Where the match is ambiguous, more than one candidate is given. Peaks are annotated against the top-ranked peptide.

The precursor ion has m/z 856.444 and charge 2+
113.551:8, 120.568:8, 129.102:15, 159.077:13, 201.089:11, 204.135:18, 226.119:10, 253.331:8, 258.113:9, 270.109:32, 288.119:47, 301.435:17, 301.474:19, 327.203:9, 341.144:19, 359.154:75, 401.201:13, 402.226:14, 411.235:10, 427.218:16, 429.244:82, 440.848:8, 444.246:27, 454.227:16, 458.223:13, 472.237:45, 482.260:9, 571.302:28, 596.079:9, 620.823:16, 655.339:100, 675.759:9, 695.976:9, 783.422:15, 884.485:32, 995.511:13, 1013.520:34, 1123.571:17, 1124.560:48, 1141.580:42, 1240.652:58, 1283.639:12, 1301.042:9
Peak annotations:
* 204.135 = y2 +GK
* 429.244 = y4 +PQ
* 655.339 = y6 +PE
* 783.422 = y7 +K
* 884.485 = y8 +T
* 1013.520 = y9 +E
* 1141.580 = y10 +Q
* 1240.652 = y11 +V
* 620.823 = y11(2+)
* 159.077 = b2 +AS
* 288.119 = b3 +E
* 359.154 = b4 +A
* 472.237 = b5 +L
* 571.302 = b6 +V
* 1283.639 = b12
* 129.102 = y1-H2O
* 411.235 = y4-H2O
* 995.511 = y9-H2O
* 1123.571 = y10-H2O
* 1124.560 = y10-NH3
* 270.109 = b3-H2O
* 341.144 = b4-H2O
* 454.227 = b5-H2O
* 444.246 = a5
* 226.119 = internal PQ
* 327.203 = internal TKP
* 401.201 = internal SEAL
* 458.223 = internal VQET
Putative peptide: ASEALVQETKPEPQGK
Confidence: firm, 99%
Modified residues: none
Chemical formula: C73H122N20O27
Intensity explained: 84%

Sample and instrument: Sample origin: Sus scrofa domesticus. Enzyme used for proteolysis: trypsin. Instrument: Q Exactive HF; fragmentation: HCD.